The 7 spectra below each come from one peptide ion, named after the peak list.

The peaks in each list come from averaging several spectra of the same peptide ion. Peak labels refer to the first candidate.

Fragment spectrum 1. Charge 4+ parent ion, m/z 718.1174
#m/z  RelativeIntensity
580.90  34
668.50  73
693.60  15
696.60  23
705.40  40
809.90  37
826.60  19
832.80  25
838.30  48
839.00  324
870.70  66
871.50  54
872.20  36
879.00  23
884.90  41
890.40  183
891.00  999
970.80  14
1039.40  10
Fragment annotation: [(870.70, "y14^2+"), (890.40, "y23^3+")]
Possible sequences:
1) SLGVSTTFHSLPDVYHELSRPELER, 90%

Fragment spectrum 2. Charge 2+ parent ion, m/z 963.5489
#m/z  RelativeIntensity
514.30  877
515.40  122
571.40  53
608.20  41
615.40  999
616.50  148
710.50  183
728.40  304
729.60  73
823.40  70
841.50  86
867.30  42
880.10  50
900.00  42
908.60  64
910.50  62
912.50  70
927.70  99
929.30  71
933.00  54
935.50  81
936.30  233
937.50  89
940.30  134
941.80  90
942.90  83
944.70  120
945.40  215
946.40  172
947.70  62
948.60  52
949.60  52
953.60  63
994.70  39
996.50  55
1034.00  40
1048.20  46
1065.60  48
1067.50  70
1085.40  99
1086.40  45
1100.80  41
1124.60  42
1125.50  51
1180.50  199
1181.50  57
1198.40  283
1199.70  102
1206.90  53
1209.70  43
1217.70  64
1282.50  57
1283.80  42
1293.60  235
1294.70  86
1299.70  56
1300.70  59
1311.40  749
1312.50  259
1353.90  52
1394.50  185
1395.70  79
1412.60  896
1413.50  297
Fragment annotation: [(514.30, "y4"), (615.40, "y5"), (728.40, "y6"), (841.50, "y7"), (912.50, "y8"), (1300.70, "y12"), (1085.40, "b12"), (1198.40, "b13"), (1311.40, "b14"), (1412.60, "b15"), (823.40, "y7-H2O"), (1124.60, "y10-H2O"), (1125.50, "y10-NH3"), (1282.50, "y12-H2O"), (608.20, "b7-H2O"), (867.30, "b10-H2O"), (996.50, "b11-H2O"), (1067.50, "b12-H2O"), (1180.50, "b13-H2O"), (1293.60, "b14-H2O"), (515.40, "y4 13C"), (616.50, "y5 13C"), (729.60, "y6 13C"), (1086.40, "b12 13C"), (1181.50, "b13-H2O 13C"), (1294.70, "b14-H2O 13C"), (1312.50, "b14 13C"), (1413.50, "b15 13C")]
Possible sequences:
1) SVAALLAGTTEAILTPLER, 90%

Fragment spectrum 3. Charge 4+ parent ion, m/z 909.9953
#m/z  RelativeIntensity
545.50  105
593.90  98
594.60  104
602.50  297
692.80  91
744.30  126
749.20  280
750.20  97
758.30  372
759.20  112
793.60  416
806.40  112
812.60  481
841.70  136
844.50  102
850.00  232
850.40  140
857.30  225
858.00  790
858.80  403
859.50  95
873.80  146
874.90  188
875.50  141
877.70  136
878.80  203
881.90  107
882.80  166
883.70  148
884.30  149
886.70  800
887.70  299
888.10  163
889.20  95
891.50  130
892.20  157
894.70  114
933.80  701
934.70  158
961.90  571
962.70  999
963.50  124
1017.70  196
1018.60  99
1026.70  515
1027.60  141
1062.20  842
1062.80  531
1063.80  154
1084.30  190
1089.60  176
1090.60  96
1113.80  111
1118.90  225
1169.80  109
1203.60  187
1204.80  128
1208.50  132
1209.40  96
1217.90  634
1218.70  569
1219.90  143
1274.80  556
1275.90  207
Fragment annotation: [(933.80, "y18^2+"), (961.90, "y19^2+"), (1026.70, "y20^2+"), (1062.20, "y21^2+"), (1118.90, "y22^2+"), (1217.90, "y24^2+"), (1274.80, "y25^2+"), (594.60, "b5"), (875.50, "b8"), (1089.60, "b10"), (545.50, "b10^2+"), (758.30, "b14^2+"), (793.60, "b15^2+"), (858.00, "b16^2+"), (886.70, "b17^2+"), (602.50, "y5 or b11^2+"), (1090.60, "b10 13C")]
Possible sequences:
1) RKPVLPALTINPTIAEGPSPTSEGASEAHLVDLQK, 90%

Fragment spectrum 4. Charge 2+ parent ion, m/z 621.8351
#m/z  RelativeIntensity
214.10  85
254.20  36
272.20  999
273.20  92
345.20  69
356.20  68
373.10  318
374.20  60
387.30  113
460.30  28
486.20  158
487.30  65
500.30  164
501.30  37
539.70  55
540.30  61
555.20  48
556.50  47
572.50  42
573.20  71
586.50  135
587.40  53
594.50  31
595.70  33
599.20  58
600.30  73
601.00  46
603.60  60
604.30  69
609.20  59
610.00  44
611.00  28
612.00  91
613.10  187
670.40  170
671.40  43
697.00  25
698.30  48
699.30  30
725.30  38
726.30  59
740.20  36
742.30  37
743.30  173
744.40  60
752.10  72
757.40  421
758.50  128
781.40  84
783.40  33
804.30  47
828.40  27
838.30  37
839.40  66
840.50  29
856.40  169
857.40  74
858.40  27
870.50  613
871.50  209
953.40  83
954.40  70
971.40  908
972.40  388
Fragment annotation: [(272.20, "y2"), (387.30, "y3"), (500.30, "y4"), (670.40, "y6"), (757.40, "y7"), (870.50, "y8"), (373.10, "b2"), (486.20, "b3"), (573.20, "b4"), (743.30, "b6"), (856.40, "b7"), (971.40, "b8"), (254.20, "y2-H2O"), (555.20, "b4-H2O"), (725.30, "b6-H2O"), (953.40, "b8-H2O"), (345.20, "a2"), (828.40, "a7"), (613.10, "prec-H2O^2+"), (374.20, "b2 13C"), (487.30, "b3 13C"), (501.30, "y4 13C"), (671.40, "y6 13C"), (744.40, "b6 13C"), (758.50, "y7 13C"), (857.40, "b7 13C"), (871.50, "y8 13C"), (972.40, "b8 13C")]
Possible sequences:
1) WWISGILDPR, 99%

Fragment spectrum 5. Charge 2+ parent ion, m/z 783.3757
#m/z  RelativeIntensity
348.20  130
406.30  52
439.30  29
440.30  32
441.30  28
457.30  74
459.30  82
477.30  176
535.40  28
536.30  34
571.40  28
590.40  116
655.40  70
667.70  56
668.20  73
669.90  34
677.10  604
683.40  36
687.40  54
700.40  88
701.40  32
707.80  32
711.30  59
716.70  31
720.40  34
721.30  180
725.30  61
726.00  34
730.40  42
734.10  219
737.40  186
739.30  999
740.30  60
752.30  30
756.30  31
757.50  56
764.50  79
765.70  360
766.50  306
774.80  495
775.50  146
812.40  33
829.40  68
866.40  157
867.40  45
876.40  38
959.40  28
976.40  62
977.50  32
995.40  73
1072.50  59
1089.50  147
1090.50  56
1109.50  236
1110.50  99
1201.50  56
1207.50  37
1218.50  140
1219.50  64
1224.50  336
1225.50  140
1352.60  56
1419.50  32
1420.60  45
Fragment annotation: [(348.20, "y3"), (477.30, "y4"), (590.40, "y5"), (737.40, "y6"), (866.40, "y7"), (995.40, "y8"), (1109.50, "y9"), (1224.50, "y10"), (1352.60, "y11"), (677.10, "y11^2+"), (734.10, "y12^2+"), (457.30, "b4"), (571.40, "b5"), (700.40, "b6"), (829.40, "b7"), (976.40, "b8"), (1089.50, "b9"), (1218.50, "b10"), (1419.50, "b12"), (459.30, "y4-H2O"), (720.40, "y6-NH3"), (1207.50, "y10-NH3"), (439.30, "b4-H2O"), (440.30, "b4-NH3"), (683.40, "b6-NH3"), (812.40, "b7-NH3"), (959.40, "b8-NH3"), (1072.50, "b9-NH3"), (1201.50, "b10-NH3"), (774.80, "prec-H2O^2+"), (701.40, "b6 13C"), (867.40, "y7 13C"), (1090.50, "b9 13C"), (1110.50, "y9 13C"), (1219.50, "b10 13C"), (1225.50, "y10 13C")]
Possible sequences:
1) VNKDNEEFIESNK, 99%

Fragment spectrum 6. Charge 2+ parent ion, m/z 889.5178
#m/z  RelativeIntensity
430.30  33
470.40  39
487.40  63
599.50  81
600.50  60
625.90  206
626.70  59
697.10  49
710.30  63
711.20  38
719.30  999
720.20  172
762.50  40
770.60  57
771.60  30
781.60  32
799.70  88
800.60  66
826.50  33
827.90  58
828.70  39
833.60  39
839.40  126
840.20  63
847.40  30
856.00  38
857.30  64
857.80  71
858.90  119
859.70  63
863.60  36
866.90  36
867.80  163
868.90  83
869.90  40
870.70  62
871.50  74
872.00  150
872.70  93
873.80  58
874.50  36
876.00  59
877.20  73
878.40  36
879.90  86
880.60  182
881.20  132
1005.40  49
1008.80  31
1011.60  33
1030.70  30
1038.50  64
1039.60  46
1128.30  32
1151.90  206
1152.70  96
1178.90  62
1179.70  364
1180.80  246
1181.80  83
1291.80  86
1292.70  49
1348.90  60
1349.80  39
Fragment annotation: [(430.30, "y4"), (487.40, "y5"), (770.60, "y8"), (1011.60, "y10"), (1179.70, "y12"), (719.30, "y14^2+"), (599.50, "b5"), (1008.80, "b9"), (1178.90, "b11"), (1291.80, "b12"), (1348.90, "b13"), (863.60, "b8-NH3"), (771.60, "y8 13C"), (1180.80, "y12 13C"), (1292.70, "b12 13C"), (1349.80, "b13 13C")]
Possible sequences:
1) VLETRPALQGLLGPGTR, 99%

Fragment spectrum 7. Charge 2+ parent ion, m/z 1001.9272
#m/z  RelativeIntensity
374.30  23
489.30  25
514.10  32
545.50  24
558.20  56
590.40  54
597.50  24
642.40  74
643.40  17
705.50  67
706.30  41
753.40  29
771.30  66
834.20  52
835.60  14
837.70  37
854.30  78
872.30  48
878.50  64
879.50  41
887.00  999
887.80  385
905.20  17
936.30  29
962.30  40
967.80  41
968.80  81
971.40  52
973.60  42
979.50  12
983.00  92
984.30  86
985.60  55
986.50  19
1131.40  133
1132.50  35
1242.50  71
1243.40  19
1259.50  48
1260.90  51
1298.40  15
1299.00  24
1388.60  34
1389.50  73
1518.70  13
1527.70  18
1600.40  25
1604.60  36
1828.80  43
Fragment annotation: [(374.30, "y3"), (489.30, "y4"), (590.40, "y5"), (705.50, "y6"), (834.20, "y7"), (1131.40, "y10"), (1259.50, "y11"), (1388.60, "y12"), (1604.60, "y14"), (887.00, "y16^2+"), (872.30, "b8"), (1298.40, "b12"), (1828.80, "b17"), (1242.50, "y11-NH3"), (854.30, "b8-H2O"), (984.30, "b9-NH3 or y9-H2O"), (1132.50, "y10 13C"), (1243.40, "y11-NH3 13C")]
Possible sequences:
1) TEPASEEQEPAEDTDQAR, 99%

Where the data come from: The sample was obtained from Rattus norvegicus. Tandem mass spectra were obtained by CID. Low-resolution MS/MS; allow 0.5 m/z on fragment masses.